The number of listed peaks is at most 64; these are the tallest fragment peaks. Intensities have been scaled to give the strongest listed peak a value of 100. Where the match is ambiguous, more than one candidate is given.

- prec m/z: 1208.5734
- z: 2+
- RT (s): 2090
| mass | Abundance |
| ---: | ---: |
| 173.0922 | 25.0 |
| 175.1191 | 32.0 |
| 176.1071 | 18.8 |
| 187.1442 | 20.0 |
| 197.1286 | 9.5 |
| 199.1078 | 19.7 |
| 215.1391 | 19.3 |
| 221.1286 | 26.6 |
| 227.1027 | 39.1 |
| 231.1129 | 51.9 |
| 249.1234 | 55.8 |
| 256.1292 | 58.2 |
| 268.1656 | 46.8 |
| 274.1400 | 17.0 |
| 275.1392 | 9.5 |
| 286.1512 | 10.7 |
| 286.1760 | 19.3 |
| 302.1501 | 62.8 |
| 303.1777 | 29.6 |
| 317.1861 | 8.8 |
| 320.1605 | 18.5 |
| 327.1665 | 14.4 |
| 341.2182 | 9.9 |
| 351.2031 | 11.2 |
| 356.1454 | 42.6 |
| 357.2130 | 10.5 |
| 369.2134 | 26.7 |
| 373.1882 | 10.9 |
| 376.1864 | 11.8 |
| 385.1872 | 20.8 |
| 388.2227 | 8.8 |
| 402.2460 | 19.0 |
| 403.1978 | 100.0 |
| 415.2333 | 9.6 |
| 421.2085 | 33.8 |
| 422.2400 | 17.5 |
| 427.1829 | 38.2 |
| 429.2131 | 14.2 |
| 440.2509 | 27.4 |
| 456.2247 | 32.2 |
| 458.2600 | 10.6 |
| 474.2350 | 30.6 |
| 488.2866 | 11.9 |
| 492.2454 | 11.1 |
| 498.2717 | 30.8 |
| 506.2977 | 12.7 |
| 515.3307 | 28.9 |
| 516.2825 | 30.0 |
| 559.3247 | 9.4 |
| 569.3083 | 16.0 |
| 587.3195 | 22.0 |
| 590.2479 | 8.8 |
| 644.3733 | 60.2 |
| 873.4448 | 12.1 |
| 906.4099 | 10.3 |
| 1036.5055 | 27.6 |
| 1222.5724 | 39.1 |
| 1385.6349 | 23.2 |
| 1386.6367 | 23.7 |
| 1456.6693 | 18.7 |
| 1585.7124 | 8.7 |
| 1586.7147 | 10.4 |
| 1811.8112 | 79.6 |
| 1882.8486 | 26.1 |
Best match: FTATIAPEEAYGEYNDELVQR
Posterior probability: 99%
PTMs: none; Elemental formula: C107H158N26O38; Calculated monoisotopic mass: 2415.1230 Da; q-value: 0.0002; Precursor neutral mass: 2415.132 Da; Order not shown by the fragments: F1-T2, P7-E8, G12-E13, N15-D16
Fragment matches: {"175.1191": "y1", "303.1777": "y2", "402.2460": "y3", "515.3307": "y4", "644.3733": "y5", "873.4448": "y7", "1036.5055": "y8", "1222.5724": "y10", "1385.6349": "y11", "1456.6693": "y12", "1585.7124": "y13", "1811.8112": "y15", "906.4099": "y15++", "1882.8486": "y16", "249.1234": "b2", "320.1605": "b3", "421.2085": "b4", "286.1512": "y2-NH3", "231.1129": "b2-H2O", "302.1501": "b3-H2O", "403.1978": "b4-H2O", "516.2825": "b5-H2O", "587.3195": "b6-H2O", "221.1286": "a2", "173.0922": "int(TA)", "187.1442": "int(TI-CO)", "197.1286": "int(TI-H2O)", "199.1078": "int(PE-CO)", "215.1391": "int(TI)", "227.1027": "int(PE)", "256.1292": "int(TAT-H2O)", "268.1656": "int(ATI-H2O)", "274.1400": "int(TAT)", "286.1760": "int(ATI)", "341.2182": "int(LVQ)", "356.1454": "int(PEE)", "357.2130": "int(ATIA)", "427.1829": "int(APEE)", "590.2479": "int(PEEAY)", "1386.6367": "y11 13C", "1586.7147": "y13 13C"}

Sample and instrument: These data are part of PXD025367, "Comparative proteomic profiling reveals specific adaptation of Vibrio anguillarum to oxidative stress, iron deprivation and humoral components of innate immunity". Species of origin: Vibrio anguillarum. The sample was digested using trypsin. Instrument: Q Exactive; fragmentation: HCD.